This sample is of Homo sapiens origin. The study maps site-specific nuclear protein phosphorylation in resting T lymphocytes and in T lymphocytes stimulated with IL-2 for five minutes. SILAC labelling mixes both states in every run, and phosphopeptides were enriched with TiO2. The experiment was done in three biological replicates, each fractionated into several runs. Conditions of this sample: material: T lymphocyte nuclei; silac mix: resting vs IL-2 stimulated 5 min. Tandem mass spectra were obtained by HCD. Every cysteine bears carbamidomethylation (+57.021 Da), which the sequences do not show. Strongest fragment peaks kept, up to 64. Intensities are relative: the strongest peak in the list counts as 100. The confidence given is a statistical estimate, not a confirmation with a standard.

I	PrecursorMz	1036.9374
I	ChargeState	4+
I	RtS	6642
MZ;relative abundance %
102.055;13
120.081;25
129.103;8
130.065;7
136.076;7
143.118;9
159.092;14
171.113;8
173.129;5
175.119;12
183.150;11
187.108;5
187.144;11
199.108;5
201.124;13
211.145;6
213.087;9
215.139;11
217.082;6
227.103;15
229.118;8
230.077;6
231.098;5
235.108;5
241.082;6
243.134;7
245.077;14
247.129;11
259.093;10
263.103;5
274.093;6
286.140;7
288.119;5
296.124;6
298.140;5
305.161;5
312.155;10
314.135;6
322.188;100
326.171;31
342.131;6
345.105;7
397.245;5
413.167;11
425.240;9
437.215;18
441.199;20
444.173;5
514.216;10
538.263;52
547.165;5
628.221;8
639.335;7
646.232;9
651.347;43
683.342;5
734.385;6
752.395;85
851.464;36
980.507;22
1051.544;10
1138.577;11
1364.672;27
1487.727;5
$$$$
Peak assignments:
y1+ +R	175.119
y2+ +F	322.188
y3+ +D	437.215
y4+ +T	538.263
y5+ +L	651.347
y6+ +T	752.395
y7+ +V	851.464
y8+ +E	980.507
y9+ +A	1051.544
y10+ +S	1138.577
y12+ +PE	1364.672
y2-NH3+	305.161
y6-H2O+	734.385
internal-AV-CO	143.118
internal-AV	171.113
internal-VT-CO	173.129
internal-PL-CO	183.150
internal-TL-CO	187.144
internal-PE-CO	199.108
internal-VT	201.124
internal-PL	211.145
internal-DP	213.087
internal-TL	215.139
internal-ES	217.082
internal-PE	227.103
internal-LD	229.118
internal-DN	230.077
internal-DF-CO	235.108
internal-ED	245.077
internal-DF	263.103
internal-DAV	286.140
internal-ESA	288.119
internal-PES-H2O	296.124
internal-VDP	312.155
internal-PES	314.135
internal-DPL	326.171
internal-DND	345.105
internal-VDPL	425.240
internal-DPLD	441.199
internal-PESAE	514.216
Imm-E	102.055
Imm-F	120.081
Match: SDGN[+0.9840]GVGDVCEDDFDNDAVVDPLDVCPESAEVTLTDFR (70%); or SDGNGVGDVCEDDFDN[+0.9840]DAVVDPLDVCPESAEVTLTDFR (15%); or something else (15%)
Source protein: Thrombospondin-3 (THBS3, P49746)
Protein positions: 690-727
Taxon: Homo sapiens
Neutral mass: 4143.720 Da